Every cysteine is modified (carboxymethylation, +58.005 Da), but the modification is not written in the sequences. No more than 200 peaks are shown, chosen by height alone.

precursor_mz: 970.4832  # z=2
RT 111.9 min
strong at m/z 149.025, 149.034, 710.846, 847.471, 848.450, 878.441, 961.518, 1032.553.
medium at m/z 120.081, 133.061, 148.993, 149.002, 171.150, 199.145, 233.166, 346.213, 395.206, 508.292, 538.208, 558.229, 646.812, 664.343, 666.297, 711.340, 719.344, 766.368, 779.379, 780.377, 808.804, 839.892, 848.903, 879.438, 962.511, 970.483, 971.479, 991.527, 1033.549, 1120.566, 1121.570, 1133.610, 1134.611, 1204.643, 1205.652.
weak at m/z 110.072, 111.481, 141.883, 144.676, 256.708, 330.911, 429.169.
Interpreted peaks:
- F immonium, 120.081
- a2, 171.150
- b2, 199.145
- b3, 346.213
- y3, 395.206
- y4, 508.292
- y7, 847.471
- y8, 961.518
- precursor^2, 970.483
- y9, 1032.553
- y9 isotope, 1033.549
- y10, 1133.610
- y10 isotope, 1134.611
- y11, 1204.643
- y11 isotope, 1205.652
Suggested sequence: VVFTCQATANPEILGYR (0.99)
Modified residues: only the fixed ones
Formula: C86H134N22O27S
Theoretical neutral mass: 1938.9509 Da
Explained intensity: 37%
Cleavages seen: 9 of 16
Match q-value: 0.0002
Organism: Homo sapiens
Observed mass: 1938.952 Da
Order not shown by the fragments: T4-Q6, P11-I13, G15-R17

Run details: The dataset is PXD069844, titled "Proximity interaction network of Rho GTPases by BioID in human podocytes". The sample originates from Homo sapiens. Recorded for this sample: material: immortalized podocytes, streptavidin pulldown; treatment: BioID bait Rac1; genotype: nucleotide-free mutant. Enzymatic digestion was performed using trypsin. The peptides were measured on Orbitrap Fusion.